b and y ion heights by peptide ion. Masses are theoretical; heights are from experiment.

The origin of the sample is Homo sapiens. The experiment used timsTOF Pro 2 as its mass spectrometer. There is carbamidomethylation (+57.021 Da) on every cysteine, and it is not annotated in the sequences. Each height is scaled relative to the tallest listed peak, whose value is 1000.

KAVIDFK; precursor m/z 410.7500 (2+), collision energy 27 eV
```
294.181: 725 (y2)
409.208: 1000 (y3)
522.292: 558 (y4)
527.319: 667 (b5)
621.361: 790 (y5)
674.387: 681 (b6)
692.398: 935 (y6)
```

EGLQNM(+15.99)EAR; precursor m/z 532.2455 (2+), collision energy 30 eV
```
246.156: 611 (y2)
428.214: 1000 (b4)
522.234: 638 (y4)
636.277: 541 (y5)
764.336: 587 (y6)
877.420: 494 (y7)
934.441: 245 (y8)
```

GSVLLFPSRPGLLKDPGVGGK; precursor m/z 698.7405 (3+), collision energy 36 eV
```
470.297: 806 (b5)
514.298: 538 (y6)
690.902: 450 (y14++)
739.428: 669 (y15++)
812.962: 737 (y16++)
869.504: 575 (y17++)
870.504: 569 (y9)
926.046: 1000 (y18++)
975.580: 544 (y19++)
1111.626: 469 (b11)
1224.710: 375 (b12)
```

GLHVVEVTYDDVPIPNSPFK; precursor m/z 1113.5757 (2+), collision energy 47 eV
```
407.240: 496 (b4)
506.309: 435 (b5)
635.351: 234 (b6)
689.362: 1000 (y6)
734.420: 475 (b7)
802.446: 374 (y7)
835.467: 371 (b8)
899.499: 446 (y8)
998.531: 342 (b9)
1113.557: 540 (b10)
1113.594: 237 (y10)
1327.653: 259 (b12)
1391.684: 327 (y12)
1492.732: 227 (y13)
1537.790: 234 (b14)
```

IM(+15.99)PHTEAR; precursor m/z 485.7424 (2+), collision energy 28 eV
```
261.127: 370 (b2)
476.246: 365 (y4)
613.305: 464 (y5)
710.358: 1000 (y6)
857.393: 706 (y7)
```